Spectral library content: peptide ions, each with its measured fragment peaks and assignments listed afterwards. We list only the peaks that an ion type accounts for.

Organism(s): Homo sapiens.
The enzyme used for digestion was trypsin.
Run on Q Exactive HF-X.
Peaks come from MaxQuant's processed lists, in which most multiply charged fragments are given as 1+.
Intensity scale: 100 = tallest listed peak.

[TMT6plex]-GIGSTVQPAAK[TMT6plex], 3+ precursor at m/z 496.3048
- 101.071 21.1% "imm. Q"
- 141.103 19.4% "int(PA-28)"
- 169.098 13.7% "int(PA)"
- 230.171 100.0% "tag ion"
- 287.193 8.6% "b1"
- 372.282 7.9% "a2"
- 376.277 53.2% "y1"
- 400.277 17.4% "b2"
- 447.314 48.4% "y2"
- 457.299 18.9% "b3"
- 516.335 6.2% "a4"
- 518.352 39.6% "y3"
- 526.320 13.4% "b4-18"
- 544.331 30.2% "b4"
- 615.405 84.5% "y4"
- 617.384 29.5% "a5"
- 627.369 47.2% "b5-18"
- 645.379 70.0% "b5"
- 716.454 12.7% "a6"
- 726.438 13.1% "b6-18"
- 744.448 15.1% "b6"
- 872.508 5.7% "b7"
Posterior probability: 99%